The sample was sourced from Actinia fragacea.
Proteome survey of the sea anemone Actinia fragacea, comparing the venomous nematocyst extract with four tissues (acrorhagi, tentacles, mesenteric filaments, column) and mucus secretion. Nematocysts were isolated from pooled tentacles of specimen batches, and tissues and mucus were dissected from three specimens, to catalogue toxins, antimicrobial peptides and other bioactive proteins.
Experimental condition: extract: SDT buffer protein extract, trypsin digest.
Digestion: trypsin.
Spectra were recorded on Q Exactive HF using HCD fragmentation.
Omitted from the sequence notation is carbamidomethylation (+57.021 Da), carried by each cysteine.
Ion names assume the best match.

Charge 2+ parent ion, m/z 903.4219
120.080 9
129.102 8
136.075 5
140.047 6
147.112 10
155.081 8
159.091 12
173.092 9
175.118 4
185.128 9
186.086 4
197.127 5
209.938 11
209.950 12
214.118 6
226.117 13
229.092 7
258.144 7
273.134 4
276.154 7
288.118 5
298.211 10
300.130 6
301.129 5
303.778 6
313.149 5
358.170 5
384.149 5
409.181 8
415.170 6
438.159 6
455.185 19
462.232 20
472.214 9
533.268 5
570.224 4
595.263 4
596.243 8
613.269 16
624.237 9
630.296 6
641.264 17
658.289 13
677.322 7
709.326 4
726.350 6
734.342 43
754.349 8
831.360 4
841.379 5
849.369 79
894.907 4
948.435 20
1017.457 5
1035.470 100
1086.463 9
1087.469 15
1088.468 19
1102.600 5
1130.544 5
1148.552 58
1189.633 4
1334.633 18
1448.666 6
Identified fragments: 147.112 y(1) +K, 276.154 y(2) +E, 462.232 y(3) +W, 533.268 y(4) +A, 677.322 y(6) +GS, 734.342 y(7) +G, 849.369 y(8) +N[Deamidated], 948.435 y(9) +V, 1035.470 y(10) +S, 1148.552 y(11) +I, 1334.633 y(12) +W, 1448.666 y(13) +N, 173.092 b(2) +AT, 358.170 b(4) +AN, 472.214 b(5) +N, 658.289 b(6) +W, 129.102 y(1)-H2O, 258.144 y(2)-H2O, 831.360 y(8)-H2O, 1017.457 y(10)-H2O, 1130.544 y(11)-H2O, 155.081 b(2)-H2O, 226.117 b(3)-H2O, 455.185 b(5)-NH3, 641.264 b(6)-NH3, 754.349 b(7)-NH3, 841.379 b(8)-NH3, 630.296 a(6), 894.907 prec-NH3++, 186.086 int(AN), 229.092 int(NN), 273.134 int(NW-CO), 300.130 int(ANN), 301.129 int(NW), 415.170 int(NNW), 159.091 immonium W
Assignment: ATANNWISVN[Deamidated]GGSAWEK (confidence 99%)
PTMs: deamidation on N10
Share of listed intensity explained: 73%
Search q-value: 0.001
Precursor neutral mass: 1804.829 Da
Order taken from the database: A1-T2, A3-N4, G12-S13